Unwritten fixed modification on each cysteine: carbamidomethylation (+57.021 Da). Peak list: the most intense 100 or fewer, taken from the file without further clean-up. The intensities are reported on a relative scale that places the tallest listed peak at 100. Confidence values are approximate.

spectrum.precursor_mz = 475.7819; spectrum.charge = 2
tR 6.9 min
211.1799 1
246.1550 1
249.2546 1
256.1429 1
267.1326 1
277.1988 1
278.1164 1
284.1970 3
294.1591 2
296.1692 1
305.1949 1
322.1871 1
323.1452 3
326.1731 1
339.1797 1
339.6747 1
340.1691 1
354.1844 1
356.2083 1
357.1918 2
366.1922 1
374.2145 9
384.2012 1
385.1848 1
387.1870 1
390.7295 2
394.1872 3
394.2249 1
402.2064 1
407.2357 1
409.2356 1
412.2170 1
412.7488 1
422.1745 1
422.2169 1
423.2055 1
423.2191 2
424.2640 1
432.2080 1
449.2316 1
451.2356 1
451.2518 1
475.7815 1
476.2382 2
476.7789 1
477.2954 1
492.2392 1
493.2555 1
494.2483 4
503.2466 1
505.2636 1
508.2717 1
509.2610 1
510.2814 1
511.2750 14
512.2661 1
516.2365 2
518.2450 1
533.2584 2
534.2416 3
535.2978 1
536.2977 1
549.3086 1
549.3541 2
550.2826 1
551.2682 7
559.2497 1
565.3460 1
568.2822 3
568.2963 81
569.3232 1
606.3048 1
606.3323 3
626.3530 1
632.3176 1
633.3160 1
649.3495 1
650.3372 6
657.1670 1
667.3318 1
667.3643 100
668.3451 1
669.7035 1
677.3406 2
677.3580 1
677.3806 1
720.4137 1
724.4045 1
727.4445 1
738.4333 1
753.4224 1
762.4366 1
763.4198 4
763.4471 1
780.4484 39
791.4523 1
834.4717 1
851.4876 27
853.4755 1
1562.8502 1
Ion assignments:
- y2, 246.1550
- y3, 374.2145
- y4, 511.2750
- y4(2+), 256.1429
- y5, 568.2963
- y6, 667.3643
- y7, 780.4484
- y7(2+), 390.7295
- y8, 851.4876
- b3, 284.1970
- y3-NH3, 357.1918
- y4-NH3, 494.2483
- y5-NH3, 551.2682
- y6-NH3, 650.3372
- y7-NH3, 763.4198
- parent(2+), 475.7815
- internal VGH, 294.1591
- internal GHQ, 323.1452
- internal GHQA, 394.1872
- internal VGHQ, 422.2169
Top candidate: VAIVGHQAR
Posterior probability: 0.99
PTMs: none | Chemical formula: C41H71N15O11 | Share of listed intensity explained: 81% | Neutral mass: 949.549 Da

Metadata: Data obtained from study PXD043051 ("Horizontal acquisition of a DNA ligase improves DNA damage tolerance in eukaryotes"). Source organism: Adineta vaga. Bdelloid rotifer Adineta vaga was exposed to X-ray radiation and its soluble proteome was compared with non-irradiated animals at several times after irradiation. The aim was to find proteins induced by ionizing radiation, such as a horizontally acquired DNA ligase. The sample: material: whole animal soluble protein extract. Proteins were subjected to digestion with trypsin. For these measurements the instrument was timsTOF Pro.